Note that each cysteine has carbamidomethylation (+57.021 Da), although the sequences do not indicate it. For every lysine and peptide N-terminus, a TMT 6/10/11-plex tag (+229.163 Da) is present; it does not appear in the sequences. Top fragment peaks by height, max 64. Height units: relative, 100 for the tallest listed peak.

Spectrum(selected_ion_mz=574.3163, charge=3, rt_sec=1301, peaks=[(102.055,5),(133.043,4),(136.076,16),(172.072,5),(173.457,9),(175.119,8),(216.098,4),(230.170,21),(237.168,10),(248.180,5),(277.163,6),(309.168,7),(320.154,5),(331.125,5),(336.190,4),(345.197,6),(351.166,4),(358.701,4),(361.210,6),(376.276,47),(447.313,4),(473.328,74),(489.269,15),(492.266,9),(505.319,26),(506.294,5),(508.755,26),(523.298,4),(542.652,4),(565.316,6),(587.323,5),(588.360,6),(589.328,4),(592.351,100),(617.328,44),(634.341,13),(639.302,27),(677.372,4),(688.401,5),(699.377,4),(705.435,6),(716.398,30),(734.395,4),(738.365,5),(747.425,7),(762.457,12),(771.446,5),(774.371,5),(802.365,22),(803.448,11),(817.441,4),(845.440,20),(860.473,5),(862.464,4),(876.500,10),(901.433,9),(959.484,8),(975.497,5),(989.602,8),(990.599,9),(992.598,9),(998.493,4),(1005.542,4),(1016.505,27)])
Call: MQQVENGLSEK, 0.99
Modifications: only the fixed ones | Formula: C67[13C]8H127N17[15N]2O24S | Backbone bonds with an ion: 10 of 10 | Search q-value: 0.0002
What each peak is:
| m/z | ion |
|---|---|
| 102.055 | E immonium |
| 172.072 | internal-NG |
| 230.170 | tag ion |
| 361.210 | b(1)+ |
| 376.276 | y(1)+ |
| 489.269 | b(2)+ |
| 505.319 | y(2)+ |
| 589.328 | a(3)+ |
| 592.351 | y(3)+ |
| 617.328 | b(3)+ |
| 688.401 | a(4)+ |
| 699.377 | b(4)-NH3+ |
| 705.435 | y(4)+ |
| 716.398 | b(4)+ |
| 762.457 | y(5)+ |
| 817.441 | a(5)+ |
| 845.440 | b(5)+ |
| 876.500 | y(6)+ |
| 959.484 | b(6)+ |
| 998.493 | b(7)-H2O+ |
| 1005.542 | y(7)+ |
| 1016.505 | b(7)+ |

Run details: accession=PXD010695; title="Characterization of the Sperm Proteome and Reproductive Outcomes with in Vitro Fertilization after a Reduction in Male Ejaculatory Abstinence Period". The sample was prepared from Homo sapiens. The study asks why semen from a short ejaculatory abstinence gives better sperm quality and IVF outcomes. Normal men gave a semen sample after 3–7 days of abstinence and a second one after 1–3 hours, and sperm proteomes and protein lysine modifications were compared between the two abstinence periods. Proteolysis was carried out with trypsin. Which instrument and fragmentation? Orbitrap Fusion and HCD.